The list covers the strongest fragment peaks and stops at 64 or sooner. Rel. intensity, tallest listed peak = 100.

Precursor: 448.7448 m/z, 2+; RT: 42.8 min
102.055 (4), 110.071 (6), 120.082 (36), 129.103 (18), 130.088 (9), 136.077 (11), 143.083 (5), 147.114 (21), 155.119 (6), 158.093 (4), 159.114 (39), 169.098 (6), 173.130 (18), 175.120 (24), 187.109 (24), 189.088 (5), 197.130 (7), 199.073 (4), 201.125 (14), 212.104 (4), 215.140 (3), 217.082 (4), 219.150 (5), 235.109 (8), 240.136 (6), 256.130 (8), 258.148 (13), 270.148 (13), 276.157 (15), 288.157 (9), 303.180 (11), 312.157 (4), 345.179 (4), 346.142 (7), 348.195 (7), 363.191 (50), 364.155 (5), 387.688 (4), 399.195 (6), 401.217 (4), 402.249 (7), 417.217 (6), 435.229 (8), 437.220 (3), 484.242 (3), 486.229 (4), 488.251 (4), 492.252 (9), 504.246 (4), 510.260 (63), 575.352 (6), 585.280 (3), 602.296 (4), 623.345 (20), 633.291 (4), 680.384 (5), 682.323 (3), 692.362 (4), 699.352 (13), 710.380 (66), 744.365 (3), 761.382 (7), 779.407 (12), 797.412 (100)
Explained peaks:
102.055 immonium E
120.082 immonium F
129.103 y1-H2O
130.088 y1-NH3
147.114 y1
159.114 a2
169.098 b2-H2O
173.130 int. SI-CO
187.109 b2
189.088 int. SE-CO
199.073 int. SE-H2O
201.125 int. SI
217.082 int. SE
235.109 int. FS
256.130 b3-H2O
258.148 y2-H2O
270.148 int. SSI-H2O
276.157 y2
288.157 int. SSI
345.179 y3-H2O
346.142 int. FSE-H2O
348.195 int. SIF
363.191 y3
364.155 int. FSE
435.229 int. SSIF
492.252 y4-H2O
510.260 y4
623.345 y5
692.362 y6-H2O
710.380 y6
779.407 y7-H2O
797.412 y7
Top candidate: VSSIFSEK
Confidence: confident, 99%
Modifications: none | Elemental formula: C40H65N9O14 | Cleavages seen: 7 of 7 | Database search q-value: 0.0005 | Order taken from the database: none

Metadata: Protease for the digest: trypsin. MS2 spectra: HCD, acquired on Orbitrap Fusion Lumos.